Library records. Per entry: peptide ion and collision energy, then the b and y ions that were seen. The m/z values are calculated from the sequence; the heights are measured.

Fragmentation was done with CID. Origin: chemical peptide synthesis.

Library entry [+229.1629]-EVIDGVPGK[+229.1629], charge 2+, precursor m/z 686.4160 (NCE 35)
359.2128; 170 b1 | 376.2757; 80 y1 | 433.2972; 20 y2 | 457.7791; 30 y7^2 | 458.2812; 200 b2 | 507.3133; 10 y8^2
530.3500; 1000 y3 | 571.3653; 220 b3 | 629.4184; 50 y4 | 743.4137; 130 b5 | 801.4668; 110 y6 | 842.4821; 390 b6
914.5508; 110 y7 | 996.5563; 10 b8 | 1013.6193; 70 y8

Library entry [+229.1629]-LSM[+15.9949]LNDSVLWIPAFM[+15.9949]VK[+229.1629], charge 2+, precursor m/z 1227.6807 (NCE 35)
376.2757; 100 y1 | 577.3217; 50 b3 | 769.4479; 50 y4 | 804.4487; 50 b5 | 840.4851; 50 y5 | 919.4756; 350 b6
937.5378; 1000 y6 | 939.5234; 100 y14^2 | 1006.5077; 100 b7 | 1013.0411; 50 y15^2 | 1050.6219; 300 y7 | 1056.5571; 50 y16^2
1105.5760; 250 b8 | 1236.7012; 100 y8 | 1349.7853; 150 y9 | 1404.7395; 300 b10 | 1517.8235; 550 b11 | 1535.8857; 200 y11
1764.9556; 50 y13

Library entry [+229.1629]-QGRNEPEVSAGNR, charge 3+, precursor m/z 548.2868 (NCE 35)
175.1190; 40 y1 | 286.1793; 120 b3^2 | 343.2008; 180 b4^2 | 346.1833; 30 y3 | 358.2288; 50 b1 | 407.7221; 1000 b5^2
415.2502; 80 b2 | 417.2205; 60 y4 | 456.2485; 40 b6^2 | 504.2525; 200 y5 | 520.7698; 230 b7^2 | 536.7545; 130 y10^2
570.3040; 120 b8^2 | 571.3514; 20 b3 | 603.3209; 230 y6 | 613.8200; 150 b9^2 | 614.8051; 30 y11^2 | 643.3158; 70 y12^2
649.3386; 120 b10^2 | 677.8492; 170 b11^2 | 732.3635; 40 y7 | 734.8707; 230 b12^2 | 814.4369; 30 b5 | 829.4163; 580 y8
958.4589; 20 y9 | 1072.5018; 20 y10